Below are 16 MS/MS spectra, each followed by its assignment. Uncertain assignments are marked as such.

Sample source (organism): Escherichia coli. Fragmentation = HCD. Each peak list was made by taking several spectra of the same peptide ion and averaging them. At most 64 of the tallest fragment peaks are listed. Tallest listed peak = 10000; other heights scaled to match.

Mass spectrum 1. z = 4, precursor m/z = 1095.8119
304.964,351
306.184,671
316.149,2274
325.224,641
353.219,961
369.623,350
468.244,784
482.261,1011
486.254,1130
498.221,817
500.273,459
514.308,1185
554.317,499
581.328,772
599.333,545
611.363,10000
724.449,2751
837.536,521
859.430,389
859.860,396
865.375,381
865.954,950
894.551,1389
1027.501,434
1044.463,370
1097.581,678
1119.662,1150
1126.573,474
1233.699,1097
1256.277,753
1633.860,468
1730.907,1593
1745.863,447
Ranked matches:
  AVTVDIYNQLTEETTLHWHGLEVPGEVDGGPQGIIPPGGKR, probability 0.90
Theoretical neutral mass: 4379.2186 Da; Matched intensity: 80%; Bonds covered: 11 of 40
Peak labels:
m/z 306.184: y(6)^2
m/z 316.149: int(TVD)
m/z 353.219: b(4)-H2O
m/z 468.244: b(5)-H2O
m/z 486.254: b(5)
m/z 498.221: int(PGEVD)
m/z 514.308: y(5)
m/z 581.328: b(6)-H2O
m/z 599.333: b(6)
m/z 611.363: y(6)
m/z 724.449: y(7)
m/z 837.536: y(8)
m/z 859.430: b(8)-NH3
m/z 865.954: y(18)^2
m/z 894.551: y(9)
m/z 1119.662: y(11)
m/z 1233.699: y(13)
m/z 1633.860: y(17)
m/z 1730.907: y(18)

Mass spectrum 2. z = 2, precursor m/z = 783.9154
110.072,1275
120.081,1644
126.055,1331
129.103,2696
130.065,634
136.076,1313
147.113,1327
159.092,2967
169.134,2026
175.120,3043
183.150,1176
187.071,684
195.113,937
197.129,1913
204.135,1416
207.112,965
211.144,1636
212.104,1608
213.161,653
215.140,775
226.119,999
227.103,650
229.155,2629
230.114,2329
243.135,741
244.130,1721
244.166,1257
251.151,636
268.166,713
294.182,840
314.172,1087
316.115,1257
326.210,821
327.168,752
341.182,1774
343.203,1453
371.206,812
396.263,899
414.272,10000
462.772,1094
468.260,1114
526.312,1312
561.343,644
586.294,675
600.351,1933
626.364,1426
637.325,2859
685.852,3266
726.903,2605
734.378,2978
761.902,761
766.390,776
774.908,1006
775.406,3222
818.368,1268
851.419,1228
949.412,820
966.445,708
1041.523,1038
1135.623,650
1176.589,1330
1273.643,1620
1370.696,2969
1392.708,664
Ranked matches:
  DAEVVERLEHTLR, probability 0.90
Theoretical neutral mass: 1565.8162 Da; Matched intensity: 17%; Bonds covered: 5 of 12
Peak labels:
m/z 110.072: imm H
m/z 175.120: y(1)
m/z 187.071: b(2)
m/z 316.115: b(3)
m/z 462.772: y(7)^2
m/z 526.312: y(4)
m/z 626.364: y(10)^2
m/z 774.908: parent-H2O^2
m/z 775.406: parent-NH3^2
m/z 1041.523: b(9)
m/z 1135.623: y(9)-NH3
m/z 1392.708: b(12)

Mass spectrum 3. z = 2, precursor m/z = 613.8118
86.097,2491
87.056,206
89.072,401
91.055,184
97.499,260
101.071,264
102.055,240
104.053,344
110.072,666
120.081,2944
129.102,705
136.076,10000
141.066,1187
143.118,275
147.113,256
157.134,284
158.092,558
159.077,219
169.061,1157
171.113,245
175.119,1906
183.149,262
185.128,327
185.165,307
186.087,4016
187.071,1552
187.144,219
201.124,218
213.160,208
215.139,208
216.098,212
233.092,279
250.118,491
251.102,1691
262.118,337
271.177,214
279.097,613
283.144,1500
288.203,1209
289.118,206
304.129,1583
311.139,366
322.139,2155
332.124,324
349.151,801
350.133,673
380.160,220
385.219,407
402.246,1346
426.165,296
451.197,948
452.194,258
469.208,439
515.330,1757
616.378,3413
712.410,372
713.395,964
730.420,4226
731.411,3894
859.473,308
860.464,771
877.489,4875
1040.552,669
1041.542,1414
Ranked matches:
  AN[Deamidated]YFNTLNLR, probability 0.99
Theoretical neutral mass: 1225.6091 Da; Matched intensity: 76%; Bonds covered: 8 of 9
Peak labels:
m/z 86.097: imm L/I
m/z 87.056: imm N
m/z 120.081: imm F
m/z 136.076: imm Y
m/z 158.092: y(1)-NH3
m/z 159.077: a(2)
m/z 169.061: b(2)-H2O
m/z 175.119: y(1)
m/z 187.071: b(2)
m/z 187.144: int(TL-CO)
m/z 215.139: int(TL)
m/z 216.098: int(NT)
m/z 251.102: int(N[Deamidated]Y-CO)
m/z 262.118: int(FN)
m/z 271.177: y(2)-NH3
m/z 279.097: int(N[Deamidated]Y)
m/z 283.144: int(YF-CO)
m/z 288.203: y(2)
m/z 311.139: int(YF)
m/z 322.139: a(3)
m/z 332.124: b(3)-H2O
m/z 350.133: b(3)
m/z 385.219: y(3)-NH3
m/z 402.246: y(3)
m/z 426.165: int(N[Deamidated]YF)
m/z 515.330: y(4)
m/z 616.378: y(5)
m/z 712.410: y(6)-H2O
m/z 713.395: y(6)-NH3
m/z 730.420: y(6)
m/z 731.411: y(6) isotope
m/z 859.473: y(7)-H2O
m/z 860.464: y(7)-NH3
m/z 877.489: y(7)
m/z 1040.552: y(8)

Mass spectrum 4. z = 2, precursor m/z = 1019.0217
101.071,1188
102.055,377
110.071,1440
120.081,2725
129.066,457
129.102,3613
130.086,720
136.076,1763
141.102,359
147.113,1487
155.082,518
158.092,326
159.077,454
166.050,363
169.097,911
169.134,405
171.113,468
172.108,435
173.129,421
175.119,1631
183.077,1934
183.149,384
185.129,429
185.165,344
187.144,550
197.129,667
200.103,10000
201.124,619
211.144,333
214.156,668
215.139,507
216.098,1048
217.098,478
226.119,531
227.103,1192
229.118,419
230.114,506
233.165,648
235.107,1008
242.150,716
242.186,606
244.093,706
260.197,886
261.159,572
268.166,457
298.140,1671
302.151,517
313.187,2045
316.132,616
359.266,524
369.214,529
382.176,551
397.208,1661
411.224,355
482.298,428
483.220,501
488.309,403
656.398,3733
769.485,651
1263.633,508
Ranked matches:
  AQIFN[Deamidated]FSSGPAM[Oxidation]LPAEVLK, probability 0.90
Theoretical neutral mass: 2036.0289 Da; Matched intensity: 72%; Bonds covered: 8 of 18
Peak labels:
m/z 101.071: imm Q
m/z 102.055: imm E
m/z 120.081: imm F
m/z 129.102: y(1)-H2O
m/z 130.086: y(1)-NH3
m/z 141.102: int(PA-CO)
m/z 147.113: y(1)
m/z 155.082: int(GP)
m/z 169.097: int(PA)
m/z 172.108: a(2)
m/z 183.077: b(2)-NH3
m/z 183.149: int(LP-CO)
m/z 200.103: b(2)
m/z 201.124: int(EV-CO)
m/z 211.144: int(LP)
m/z 214.156: int(QI-CO)
m/z 217.098: int(FS-H2O)
m/z 226.119: int(GPA)
m/z 229.118: int(EV)
m/z 233.165: int(IF-CO)
m/z 235.107: int(FS)
m/z 242.150: int(QI)
m/z 242.186: y(2)-H2O
m/z 260.197: y(2)
m/z 261.159: int(IF)
m/z 298.140: int(PAE)
m/z 313.187: b(3)
m/z 316.132: int(PAM[Oxidation])
m/z 359.266: y(3)
m/z 397.208: int(PAEV)
m/z 411.224: int(LPAE)
m/z 488.309: y(4)
m/z 656.398: y(6)
m/z 769.485: y(7)

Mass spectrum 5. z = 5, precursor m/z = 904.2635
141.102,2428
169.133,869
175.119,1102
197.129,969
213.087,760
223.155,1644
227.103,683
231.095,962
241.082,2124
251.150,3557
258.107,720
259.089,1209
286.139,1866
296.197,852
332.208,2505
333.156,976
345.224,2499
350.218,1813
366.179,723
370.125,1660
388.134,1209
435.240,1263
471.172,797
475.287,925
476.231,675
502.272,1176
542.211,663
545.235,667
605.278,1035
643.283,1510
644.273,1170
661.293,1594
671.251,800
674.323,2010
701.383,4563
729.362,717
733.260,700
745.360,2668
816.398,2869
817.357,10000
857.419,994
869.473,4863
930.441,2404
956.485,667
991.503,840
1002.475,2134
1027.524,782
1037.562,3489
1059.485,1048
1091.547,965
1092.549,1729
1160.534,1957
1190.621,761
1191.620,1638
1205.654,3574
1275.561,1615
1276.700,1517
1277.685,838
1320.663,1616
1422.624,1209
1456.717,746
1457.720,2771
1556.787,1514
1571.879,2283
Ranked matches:
  DAHTIGTRPDNGM[Oxidation]LSLGVSYRFGQGEVAPVVAPAPAPAPEVQTK, probability 0.60
Peak labels:
m/z 286.139: int(GEV)
m/z 296.197: int(PVV)
m/z 333.156: int(FGQ)
m/z 435.240: y(8)^2
m/z 475.287: y(4)
m/z 644.273: int(PDNGM[Oxidation]L)
m/z 701.383: y(6)
m/z 869.473: y(8)
m/z 1037.562: y(10)
m/z 1160.534: b(11)-H2O
m/z 1205.654: y(12)
m/z 1276.700: y(13)
m/z 1277.685: y(13) isotope
m/z 1457.720: b(43)^3
m/z 1571.879: y(16)

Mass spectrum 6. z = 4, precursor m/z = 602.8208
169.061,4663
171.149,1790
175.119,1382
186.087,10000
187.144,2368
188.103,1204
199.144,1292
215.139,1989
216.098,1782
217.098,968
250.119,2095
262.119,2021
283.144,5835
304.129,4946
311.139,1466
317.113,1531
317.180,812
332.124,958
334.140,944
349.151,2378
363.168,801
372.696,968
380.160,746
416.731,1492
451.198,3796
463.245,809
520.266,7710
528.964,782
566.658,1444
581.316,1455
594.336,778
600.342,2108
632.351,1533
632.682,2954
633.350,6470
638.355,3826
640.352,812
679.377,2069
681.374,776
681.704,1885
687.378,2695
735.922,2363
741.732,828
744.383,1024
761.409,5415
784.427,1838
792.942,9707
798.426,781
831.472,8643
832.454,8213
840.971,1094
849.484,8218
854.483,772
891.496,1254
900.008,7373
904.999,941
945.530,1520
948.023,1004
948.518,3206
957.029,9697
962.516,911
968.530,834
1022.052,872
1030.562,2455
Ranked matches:
  ANYFNTLNLRQQLAQLGKC[Carbamidomethyl]R, probability 0.99
Theoretical neutral mass: 2407.2543 Da; Matched intensity: 77%; Bonds covered: 15 of 19
Peak labels:
m/z 169.061: b(2)-NH3
m/z 175.119: y(1)
m/z 186.087: b(2)
m/z 187.144: int(TL-CO)
m/z 188.103: int(NT-CO)
m/z 215.139: int(TL)
m/z 216.098: int(NT)
m/z 262.119: int(FN)
m/z 283.144: int(YF-CO)
m/z 311.139: int(YF)
m/z 317.180: y(5)^2
m/z 332.124: b(3)-NH3
m/z 349.151: b(3)
m/z 363.168: int(FNT)
m/z 372.696: y(6)-NH3^2
m/z 416.731: y(7)^2
m/z 463.245: y(3)
m/z 520.266: y(4)
m/z 528.964: y(13)^3
m/z 566.658: y(14)^3
m/z 600.342: y(15)^3
m/z 633.350: y(5)
m/z 638.355: y(16)^3
m/z 679.377: y(11)^2
m/z 687.378: y(17)^3
m/z 735.922: y(12)^2
m/z 741.732: y(18)^3
m/z 744.383: y(6)-NH3
m/z 761.409: y(6)
m/z 784.427: y(13)-NH3^2
m/z 792.942: y(13)^2
m/z 832.454: y(7)
m/z 840.971: y(14)-NH3^2
m/z 849.484: y(14)^2
m/z 891.496: y(15)-NH3^2
m/z 900.008: y(15)^2
m/z 945.530: y(8)
m/z 948.023: y(16)-H2O^2
m/z 948.518: y(16)-NH3^2
m/z 957.029: y(16)^2
m/z 1022.052: y(17)-NH3^2
m/z 1030.562: y(17)^2

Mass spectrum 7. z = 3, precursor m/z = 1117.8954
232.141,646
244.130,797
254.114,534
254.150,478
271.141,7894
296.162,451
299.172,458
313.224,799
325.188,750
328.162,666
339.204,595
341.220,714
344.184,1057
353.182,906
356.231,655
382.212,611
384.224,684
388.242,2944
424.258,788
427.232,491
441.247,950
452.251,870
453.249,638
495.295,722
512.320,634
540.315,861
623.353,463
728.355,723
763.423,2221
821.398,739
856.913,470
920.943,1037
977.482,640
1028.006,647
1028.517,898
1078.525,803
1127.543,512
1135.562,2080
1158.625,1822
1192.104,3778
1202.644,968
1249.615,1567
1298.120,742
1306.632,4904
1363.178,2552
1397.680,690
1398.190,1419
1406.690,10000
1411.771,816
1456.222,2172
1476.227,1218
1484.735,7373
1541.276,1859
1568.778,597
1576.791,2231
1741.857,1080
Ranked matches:
  AQALGVSINDINTTLGAAWGGSYVNDFIDRGR, probability 0.99
Theoretical neutral mass: 3350.6644 Da; Matched intensity: 81%; Bonds covered: 20 of 31
Peak labels:
m/z 232.141: y(2)
m/z 244.130: int(GVS)
m/z 254.114: b(3)-NH3
m/z 271.141: b(3)
m/z 341.220: int(ALGV)
m/z 356.231: a(4)
m/z 382.212: y(6)^2
m/z 384.224: b(4)
m/z 388.242: y(3)
m/z 441.247: b(5)
m/z 512.320: a(6)
m/z 540.315: b(6)
m/z 728.355: y(13)^2
m/z 763.423: y(6)
m/z 821.398: y(14)^2
m/z 856.913: y(15)^2
m/z 920.943: y(17)^2
m/z 977.482: y(18)^2
m/z 1028.006: y(19)^2
m/z 1028.517: y(19)^2 isotope
m/z 1078.525: y(20)^2
m/z 1135.562: y(21)^2
m/z 1192.104: y(22)^2
m/z 1249.615: y(23)^2
m/z 1298.120: y(24)-NH3^2
m/z 1306.632: y(24)^2
m/z 1363.178: y(25)^2
m/z 1397.680: y(26)-H2O^2
m/z 1398.190: y(26)-H2O^2 isotope
m/z 1406.690: y(26)^2
m/z 1456.222: y(27)^2
m/z 1476.227: y(28)-NH3^2
m/z 1484.735: y(28)^2
m/z 1541.276: y(29)^2
m/z 1576.791: y(30)^2

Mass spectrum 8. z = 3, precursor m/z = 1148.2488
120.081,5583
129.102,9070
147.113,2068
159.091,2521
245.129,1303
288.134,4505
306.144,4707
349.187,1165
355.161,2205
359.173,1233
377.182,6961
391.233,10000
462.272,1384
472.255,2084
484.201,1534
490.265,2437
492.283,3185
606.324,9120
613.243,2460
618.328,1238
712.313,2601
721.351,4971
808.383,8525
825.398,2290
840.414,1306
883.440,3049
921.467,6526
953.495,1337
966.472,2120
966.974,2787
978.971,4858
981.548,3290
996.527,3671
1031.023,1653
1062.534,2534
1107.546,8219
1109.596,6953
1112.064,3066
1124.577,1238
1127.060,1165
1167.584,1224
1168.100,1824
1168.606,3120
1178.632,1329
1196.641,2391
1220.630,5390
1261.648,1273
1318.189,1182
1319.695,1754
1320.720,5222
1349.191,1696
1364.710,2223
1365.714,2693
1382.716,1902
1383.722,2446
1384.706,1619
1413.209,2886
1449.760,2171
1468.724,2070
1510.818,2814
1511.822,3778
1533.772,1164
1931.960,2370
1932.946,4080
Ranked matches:
  ASFALQGAHLLSWKPAGEEEVLWLSN[Deamidated]N[Deamidated]TPFK, probability 0.80
  ASFALQ[Deamidated]GAHLLSWKPAGEEEVLWLSN[Deamidated]NTPFK, probability 0.15
These differ only in where the modification sits.
Peak labels for the first candidate:
m/z 120.081: imm F
m/z 129.102: y(1)-H2O
m/z 147.113: y(1)
m/z 159.091: imm W
m/z 245.129: int(PF)
m/z 288.134: b(3)-H2O
m/z 306.144: b(3)
m/z 349.187: a(4)
m/z 355.161: int(PAGE)
m/z 359.173: b(4)-H2O
m/z 377.182: b(4)
m/z 391.233: y(3)
m/z 462.272: a(5)
m/z 472.255: b(5)-H2O
m/z 484.201: int(PAGEE)
m/z 490.265: b(5)
m/z 492.283: y(4)
m/z 613.243: int(PAGEEE)
m/z 618.328: b(6)
m/z 883.440: b(9)
m/z 966.974: y(17)^2
m/z 996.527: b(10)
m/z 1031.023: y(18)^2
m/z 1109.596: b(11)
m/z 1124.577: y(30)^3
m/z 1167.584: y(20)^2
m/z 1168.100: b(22)^2
m/z 1168.606: b(22)^2 isotope
m/z 1178.632: b(12)-H2O
m/z 1196.641: b(12)
m/z 1349.191: y(23)^2
m/z 1364.710: b(13)-H2O
m/z 1365.714: b(13)-NH3
m/z 1382.716: b(13)
m/z 1383.722: b(13) isotope
m/z 1384.706: y(24)^2
m/z 1413.209: y(25)^2
m/z 1449.760: y(12)
m/z 1468.724: y(26)-NH3^2
m/z 1510.818: b(14)
m/z 1511.822: b(14) isotope
m/z 1533.772: y(27)^2
m/z 1932.946: y(17)

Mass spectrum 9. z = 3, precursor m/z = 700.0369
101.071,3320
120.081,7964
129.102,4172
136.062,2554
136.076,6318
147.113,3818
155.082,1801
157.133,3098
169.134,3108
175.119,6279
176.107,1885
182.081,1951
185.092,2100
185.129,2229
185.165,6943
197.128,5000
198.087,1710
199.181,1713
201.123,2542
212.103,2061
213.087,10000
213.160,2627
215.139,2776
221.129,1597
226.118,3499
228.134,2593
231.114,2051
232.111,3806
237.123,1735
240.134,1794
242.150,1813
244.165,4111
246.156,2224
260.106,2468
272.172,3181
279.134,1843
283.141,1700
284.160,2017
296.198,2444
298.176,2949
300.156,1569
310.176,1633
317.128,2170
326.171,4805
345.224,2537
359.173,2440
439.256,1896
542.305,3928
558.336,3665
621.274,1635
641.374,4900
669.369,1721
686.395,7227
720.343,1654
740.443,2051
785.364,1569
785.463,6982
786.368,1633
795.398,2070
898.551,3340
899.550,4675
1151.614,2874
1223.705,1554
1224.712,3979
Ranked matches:
  C[Carbamidomethyl]VGVTAGASAPDILVQN[Deamidated]VVAR, probability 0.65
  C[Carbamidomethyl]VGVTAGASAPDILVQ[Deamidated]NVVAR, probability 0.20
These differ only in where the modification sits.
Peak labels for the first candidate:
m/z 101.071: imm Q
m/z 175.119: y(1)
m/z 232.111: a(2)
m/z 246.156: y(2)
m/z 260.106: b(2)
m/z 317.128: b(3)
m/z 345.224: y(3)
m/z 785.364: b(9)-H2O

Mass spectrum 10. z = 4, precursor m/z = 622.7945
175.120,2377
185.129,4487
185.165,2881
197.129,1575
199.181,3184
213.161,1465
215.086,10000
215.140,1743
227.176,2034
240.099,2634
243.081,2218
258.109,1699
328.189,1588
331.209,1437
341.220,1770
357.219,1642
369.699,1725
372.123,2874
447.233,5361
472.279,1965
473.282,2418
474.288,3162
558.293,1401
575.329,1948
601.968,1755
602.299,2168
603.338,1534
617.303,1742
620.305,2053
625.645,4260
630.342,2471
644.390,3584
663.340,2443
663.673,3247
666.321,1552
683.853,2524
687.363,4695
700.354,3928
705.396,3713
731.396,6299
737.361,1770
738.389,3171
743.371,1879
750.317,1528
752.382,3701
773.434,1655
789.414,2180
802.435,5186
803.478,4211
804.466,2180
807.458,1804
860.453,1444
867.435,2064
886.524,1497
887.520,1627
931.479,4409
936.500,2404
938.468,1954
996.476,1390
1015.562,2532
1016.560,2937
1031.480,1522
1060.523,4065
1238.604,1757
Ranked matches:
  C[Pyro-carbamidomethyl]VEQLAN[Deamidated]WHKELEEYKNASR, probability 0.99
Theoretical neutral mass: 2487.1489 Da; Matched intensity: 28%; Bonds covered: 13 of 19
Peak labels:
m/z 175.120: y(1)
m/z 215.086: a(2)
m/z 243.081: b(2)
m/z 369.699: y(6)^2
m/z 372.123: b(3)
m/z 447.233: y(4)
m/z 575.329: y(5)
m/z 602.299: y(14)^3
m/z 663.673: y(16)^3
m/z 683.853: y(11)^2
m/z 738.389: y(6)
m/z 743.371: y(12)-H2O^2
m/z 752.382: y(12)^2
m/z 867.435: y(7)
m/z 996.476: y(8)
m/z 1238.604: y(10)

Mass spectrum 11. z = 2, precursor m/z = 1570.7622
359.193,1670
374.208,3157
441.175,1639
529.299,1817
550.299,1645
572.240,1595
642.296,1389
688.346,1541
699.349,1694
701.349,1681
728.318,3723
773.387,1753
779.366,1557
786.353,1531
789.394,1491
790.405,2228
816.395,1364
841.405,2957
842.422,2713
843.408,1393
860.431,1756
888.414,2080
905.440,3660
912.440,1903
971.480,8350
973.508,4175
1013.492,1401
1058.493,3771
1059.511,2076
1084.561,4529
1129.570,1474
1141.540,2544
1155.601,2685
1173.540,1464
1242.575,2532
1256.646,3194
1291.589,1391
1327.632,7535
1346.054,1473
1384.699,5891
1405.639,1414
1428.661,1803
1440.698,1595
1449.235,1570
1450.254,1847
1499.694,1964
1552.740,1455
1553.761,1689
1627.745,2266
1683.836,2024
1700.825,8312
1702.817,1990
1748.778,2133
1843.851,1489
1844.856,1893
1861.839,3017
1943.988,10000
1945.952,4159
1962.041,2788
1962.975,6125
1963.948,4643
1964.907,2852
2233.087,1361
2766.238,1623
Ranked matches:
  AQALGVSIN[Deamidated]DIN[Deamidated]TTLGAAWGGSYVNDFIDR, probability 0.45
  AQ[Deamidated]ALGVSIN[Deamidated]DINTTLGAAWGGSYVNDFIDR, probability 0.15
These differ only in where the modification sits.
Peak labels for the first candidate:
m/z 550.299: y(4)
m/z 779.366: y(6)
m/z 860.431: y(7)-H2O
m/z 912.440: y(17)-H2O^2
m/z 1242.575: y(11)
m/z 1428.661: y(12)
m/z 1499.694: y(13)
m/z 1553.761: b(16)-NH3
m/z 1627.745: y(15)

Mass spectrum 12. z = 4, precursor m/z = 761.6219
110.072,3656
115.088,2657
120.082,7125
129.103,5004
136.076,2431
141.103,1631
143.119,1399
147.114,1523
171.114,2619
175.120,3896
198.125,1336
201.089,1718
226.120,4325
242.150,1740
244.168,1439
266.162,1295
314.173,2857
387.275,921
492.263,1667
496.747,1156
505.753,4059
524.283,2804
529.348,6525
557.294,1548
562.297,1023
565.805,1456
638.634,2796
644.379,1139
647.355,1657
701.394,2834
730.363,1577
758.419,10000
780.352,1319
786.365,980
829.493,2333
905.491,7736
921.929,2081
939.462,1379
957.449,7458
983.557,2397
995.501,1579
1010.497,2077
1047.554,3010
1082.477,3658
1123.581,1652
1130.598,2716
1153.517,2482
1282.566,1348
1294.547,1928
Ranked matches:
  APSVHKYDTEDYRHVDPQFGGDGALLR, probability 0.90
Theoretical neutral mass: 3042.4584 Da; Matched intensity: 55%; Bonds covered: 8 of 26
Peak labels:
m/z 110.072: imm H
m/z 120.082: imm F
m/z 136.076: imm Y
m/z 141.103: a(2)
m/z 175.120: y(1)
m/z 198.125: int(PQ-CO)
m/z 226.120: int(PQ)
m/z 242.150: int(GAL)
m/z 266.162: int(HK)
m/z 492.263: b(5)
m/z 529.348: y(5)
m/z 557.294: y(11)-NH3^2
m/z 565.805: y(11)^2
m/z 638.634: b(16)^3
m/z 644.379: y(6)
m/z 701.394: y(7)
m/z 758.419: y(8)
m/z 905.491: y(9)
m/z 957.449: b(16)^2
m/z 1130.598: y(11)

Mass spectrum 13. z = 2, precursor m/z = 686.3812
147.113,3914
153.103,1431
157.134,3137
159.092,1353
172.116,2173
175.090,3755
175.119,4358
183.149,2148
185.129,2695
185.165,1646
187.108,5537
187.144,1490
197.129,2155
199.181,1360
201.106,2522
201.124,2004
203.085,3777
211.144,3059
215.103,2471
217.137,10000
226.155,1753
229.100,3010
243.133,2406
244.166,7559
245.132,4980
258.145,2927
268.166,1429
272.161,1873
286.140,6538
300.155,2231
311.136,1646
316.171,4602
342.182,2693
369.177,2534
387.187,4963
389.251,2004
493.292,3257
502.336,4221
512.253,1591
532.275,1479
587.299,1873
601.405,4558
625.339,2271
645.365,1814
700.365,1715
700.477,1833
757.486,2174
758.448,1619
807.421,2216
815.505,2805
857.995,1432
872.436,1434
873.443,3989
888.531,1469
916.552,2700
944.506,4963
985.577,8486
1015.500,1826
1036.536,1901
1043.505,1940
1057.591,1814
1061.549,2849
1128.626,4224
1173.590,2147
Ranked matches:
  DGLTPMLSTIVPK, probability 0.99
Theoretical neutral mass: 1370.7479 Da; Matched intensity: 27%; Bonds covered: 6 of 12
Peak labels:
m/z 147.113: y(1)
m/z 226.155: y(2)-H2O
m/z 244.166: y(2)
m/z 258.145: a(3)
m/z 272.161: int(GLT)
m/z 286.140: b(3)
m/z 342.182: int(PML)
m/z 369.177: b(4)-H2O
m/z 387.187: b(4)
m/z 493.292: y(9)^2
m/z 757.486: y(7)
m/z 888.531: y(8)
m/z 985.577: y(9)

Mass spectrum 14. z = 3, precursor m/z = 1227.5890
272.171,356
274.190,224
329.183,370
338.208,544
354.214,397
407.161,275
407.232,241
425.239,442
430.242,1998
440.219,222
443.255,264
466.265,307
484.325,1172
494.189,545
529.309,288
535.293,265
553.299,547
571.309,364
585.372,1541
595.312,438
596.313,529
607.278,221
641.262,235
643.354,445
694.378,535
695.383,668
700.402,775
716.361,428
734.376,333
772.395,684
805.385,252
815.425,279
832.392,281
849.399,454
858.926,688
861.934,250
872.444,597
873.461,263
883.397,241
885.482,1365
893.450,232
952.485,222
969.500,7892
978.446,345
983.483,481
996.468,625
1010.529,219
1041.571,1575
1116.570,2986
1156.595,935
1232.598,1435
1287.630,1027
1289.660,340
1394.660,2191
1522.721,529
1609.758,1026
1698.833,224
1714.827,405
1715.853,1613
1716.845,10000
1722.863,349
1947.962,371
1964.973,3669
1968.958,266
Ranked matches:
  DDEELLELVEM[Oxidation]EVRELLSQYDFPGDDTPIVR, probability 0.90
Theoretical neutral mass: 3679.7451 Da; Matched intensity: 62%; Bonds covered: 13 of 30
Peak labels:
m/z 274.190: y(2)
m/z 329.183: int(LSQ)
m/z 407.161: int(QYD)
m/z 443.255: int(ELLS)
m/z 484.325: y(4)
m/z 494.189: int(SQYD)
m/z 585.372: y(5)
m/z 700.402: y(6)
m/z 805.385: y(14)^2
m/z 815.425: y(7)
m/z 858.926: b(14)^2
m/z 861.934: y(15)^2
m/z 872.444: y(8)
m/z 873.461: y(8) isotope
m/z 952.485: y(9)-NH3
m/z 969.500: y(9)
m/z 1116.570: y(10)
m/z 1394.660: y(12)
m/z 1522.721: y(13)
m/z 1609.758: y(14)
m/z 1698.833: b(14)-H2O
m/z 1716.845: b(14)
m/z 1722.863: y(15)
m/z 1947.962: y(17)-NH3
m/z 1964.973: y(17)

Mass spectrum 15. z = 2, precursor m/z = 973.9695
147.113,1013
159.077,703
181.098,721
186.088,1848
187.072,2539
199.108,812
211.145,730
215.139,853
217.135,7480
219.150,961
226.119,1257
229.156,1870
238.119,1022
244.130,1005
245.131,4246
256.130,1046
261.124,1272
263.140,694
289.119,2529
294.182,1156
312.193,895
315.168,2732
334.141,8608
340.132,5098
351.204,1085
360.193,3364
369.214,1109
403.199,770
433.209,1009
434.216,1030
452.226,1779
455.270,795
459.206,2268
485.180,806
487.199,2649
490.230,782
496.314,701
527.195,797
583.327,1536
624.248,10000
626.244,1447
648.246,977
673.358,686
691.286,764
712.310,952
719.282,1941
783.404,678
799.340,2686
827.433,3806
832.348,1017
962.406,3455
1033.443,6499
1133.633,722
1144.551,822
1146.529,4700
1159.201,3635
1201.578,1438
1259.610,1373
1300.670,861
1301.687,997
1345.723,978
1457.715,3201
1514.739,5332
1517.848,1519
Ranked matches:
  DAFVGPTLIAYSMEHPGAA, probability 0.99
Theoretical neutral mass: 1945.9244 Da; Matched intensity: 42%; Bonds covered: 12 of 18
Peak labels:
m/z 159.077: a(2)
m/z 187.072: b(2)
m/z 226.119: int(PGA)
m/z 238.119: int(GPT-H2O)
m/z 256.130: int(GPT)
m/z 294.182: int(PTL-H2O)
m/z 312.193: int(PTL)
m/z 315.168: y(4)
m/z 334.141: b(3)
m/z 369.214: int(GPTL)
m/z 433.209: b(4)
m/z 452.226: y(5)
m/z 485.180: int(SMEH)
m/z 490.230: b(5)
m/z 496.314: int(PTLIA)
m/z 712.310: y(7)
m/z 783.404: b(8)-H2O
m/z 799.340: y(8)
m/z 962.406: y(9)
m/z 1033.443: y(10)
m/z 1146.529: y(11)
m/z 1259.610: y(12)
m/z 1457.715: y(14)
m/z 1514.739: y(15)

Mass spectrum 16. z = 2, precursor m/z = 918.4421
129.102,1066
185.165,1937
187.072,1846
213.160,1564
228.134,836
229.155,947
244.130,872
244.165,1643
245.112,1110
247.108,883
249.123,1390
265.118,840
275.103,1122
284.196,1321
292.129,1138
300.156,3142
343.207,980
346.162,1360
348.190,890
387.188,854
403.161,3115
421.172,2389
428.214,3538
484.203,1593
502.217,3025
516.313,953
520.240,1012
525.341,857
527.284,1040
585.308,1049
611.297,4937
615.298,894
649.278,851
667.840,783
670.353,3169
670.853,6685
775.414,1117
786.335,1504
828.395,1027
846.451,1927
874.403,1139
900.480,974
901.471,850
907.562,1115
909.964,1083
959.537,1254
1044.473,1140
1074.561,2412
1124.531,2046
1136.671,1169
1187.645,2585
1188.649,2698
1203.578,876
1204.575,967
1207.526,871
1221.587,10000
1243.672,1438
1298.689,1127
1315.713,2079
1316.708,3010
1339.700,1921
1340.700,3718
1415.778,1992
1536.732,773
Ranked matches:
  DALSDLPPLQHGEDGSGK, probability 0.99
Theoretical neutral mass: 1834.8697 Da; Matched intensity: 32%; Bonds covered: 9 of 17
Peak labels:
m/z 129.102: y(1)-H2O
m/z 187.072: b(2)
m/z 300.156: b(3)
m/z 348.190: y(4)
m/z 387.188: b(4)
m/z 484.203: b(5)-H2O
m/z 502.217: b(5)
m/z 585.308: b(11)-H2O^2
m/z 611.297: y(12)^2
m/z 615.298: b(6)
m/z 649.278: y(7)
m/z 667.840: y(13)^2
m/z 786.335: y(8)
m/z 1124.531: y(11)
m/z 1203.578: y(12)-H2O
m/z 1204.575: y(12)-H2O isotope
m/z 1221.587: y(12)
m/z 1536.732: y(15)